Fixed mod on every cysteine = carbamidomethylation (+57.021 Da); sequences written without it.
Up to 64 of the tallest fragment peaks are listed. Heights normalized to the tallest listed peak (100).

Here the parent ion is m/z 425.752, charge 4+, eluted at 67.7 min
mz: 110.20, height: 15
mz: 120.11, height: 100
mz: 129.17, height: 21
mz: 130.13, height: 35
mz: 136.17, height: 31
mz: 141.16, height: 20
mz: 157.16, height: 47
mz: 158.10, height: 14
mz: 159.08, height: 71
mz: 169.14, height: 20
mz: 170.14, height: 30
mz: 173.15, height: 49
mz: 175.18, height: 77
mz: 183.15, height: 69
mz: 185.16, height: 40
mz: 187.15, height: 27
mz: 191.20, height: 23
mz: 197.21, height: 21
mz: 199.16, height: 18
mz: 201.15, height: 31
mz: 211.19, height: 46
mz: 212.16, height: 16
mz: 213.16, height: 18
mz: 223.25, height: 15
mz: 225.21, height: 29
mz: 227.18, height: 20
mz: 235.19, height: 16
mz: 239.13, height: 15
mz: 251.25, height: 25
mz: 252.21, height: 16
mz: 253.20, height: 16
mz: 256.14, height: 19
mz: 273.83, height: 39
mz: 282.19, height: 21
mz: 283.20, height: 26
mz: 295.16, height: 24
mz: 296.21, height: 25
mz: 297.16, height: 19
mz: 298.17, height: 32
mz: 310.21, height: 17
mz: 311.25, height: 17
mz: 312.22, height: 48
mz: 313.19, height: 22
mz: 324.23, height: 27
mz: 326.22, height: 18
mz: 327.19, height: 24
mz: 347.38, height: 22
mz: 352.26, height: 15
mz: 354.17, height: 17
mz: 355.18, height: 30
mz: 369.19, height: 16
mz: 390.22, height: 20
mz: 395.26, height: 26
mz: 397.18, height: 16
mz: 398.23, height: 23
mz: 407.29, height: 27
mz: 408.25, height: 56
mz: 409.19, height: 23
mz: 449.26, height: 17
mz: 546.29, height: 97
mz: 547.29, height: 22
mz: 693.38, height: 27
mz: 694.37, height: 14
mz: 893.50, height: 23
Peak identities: imm. H (110.20); imm. F (120.11); a2 or y1-H2O (157.16); imm. W (159.08); y1 (175.18); b2 (185.16); y3(2+) (225.21); y4(2+) (273.83); y2-NH3 (295.16); b3 (298.17); y2 (312.22); y5(2+) (347.38); b4 (395.26); y3 (449.26); y4 (546.29); y4+i (547.29); y5 (693.38); y5+i (694.37); y7 (893.50)
Top hit: AILPILWSLFPHHR, secure, 99%
Mods: none; Formula: C84H126N22O16; Calculated mass: 1698.9722 Da; Taxon: Escherichia coli; Neutral mass: 1698.979 Da

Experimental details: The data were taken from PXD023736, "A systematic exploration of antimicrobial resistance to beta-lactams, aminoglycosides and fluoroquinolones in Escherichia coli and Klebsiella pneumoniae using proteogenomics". The analysed material came from Escherichia coli. Experimental condition: material: cell pellet; medium: Mueller-Hinton II broth; time: overnight culture. The digest was prepared with trypsin. MS/MS on Orbitrap Fusion Lumos, fragmentation by HCD. Fragments were measured at unit resolution, so match them within 0.5 m/z.